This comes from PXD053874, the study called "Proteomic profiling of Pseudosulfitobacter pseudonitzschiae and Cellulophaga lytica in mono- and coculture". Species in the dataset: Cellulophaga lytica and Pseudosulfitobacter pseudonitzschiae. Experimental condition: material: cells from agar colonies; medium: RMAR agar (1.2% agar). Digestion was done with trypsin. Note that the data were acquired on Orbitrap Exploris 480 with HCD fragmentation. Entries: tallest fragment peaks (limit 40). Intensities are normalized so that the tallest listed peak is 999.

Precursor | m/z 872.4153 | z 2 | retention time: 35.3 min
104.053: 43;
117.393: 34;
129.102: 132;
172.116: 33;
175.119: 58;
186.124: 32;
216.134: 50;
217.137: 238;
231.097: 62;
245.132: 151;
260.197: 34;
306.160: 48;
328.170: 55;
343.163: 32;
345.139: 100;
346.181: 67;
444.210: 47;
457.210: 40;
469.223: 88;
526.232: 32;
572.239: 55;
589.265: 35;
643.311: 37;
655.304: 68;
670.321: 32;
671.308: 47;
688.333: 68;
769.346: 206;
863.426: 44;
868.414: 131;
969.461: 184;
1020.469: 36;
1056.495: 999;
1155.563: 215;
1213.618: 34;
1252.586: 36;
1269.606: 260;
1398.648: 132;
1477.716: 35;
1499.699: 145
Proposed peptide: MLTENVSTVNWYMR [0.99]
PTMs: none
Molecular formula: C76H118N20O23S2
Cleavages seen: 12 of 13
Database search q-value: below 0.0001
Organism: Cellulophaga lytica
Precursor neutral mass: 1742.816 Da
Stretches of unproven order: M1-L2
Matched peaks:
| m/z | ion |
|---|---|
| 104.053 | imm(M) |
| 175.119 | y1+ |
| 217.137 | a2+ |
| 231.097 | int TE |
| 245.132 | b2+ |
| 306.160 | y2+ |
| 328.170 | b3-H2O+ |
| 343.163 | int ENV |
| 345.139 | int TEN |
| 346.181 | b3+ |
| 444.210 | int TENV |
| 457.210 | b4-H2O+ |
| 469.223 | y3+ |
| 572.239 | b5-NH3+ |
| 589.265 | b5+ |
| 655.304 | y4+ |
| 670.321 | b6-H2O+ |
| 671.308 | b6-NH3+ |
| 688.333 | b6+ |
| 769.346 | y5+ |
| 868.414 | y6+ |
| 969.461 | y7+ |
| 1056.495 | y8+ |
| 1155.563 | y9+ |
| 1252.586 | y10-NH3+ |
| 1269.606 | y10+ |
| 1398.648 | y11+ |
| 1499.699 | y12+ |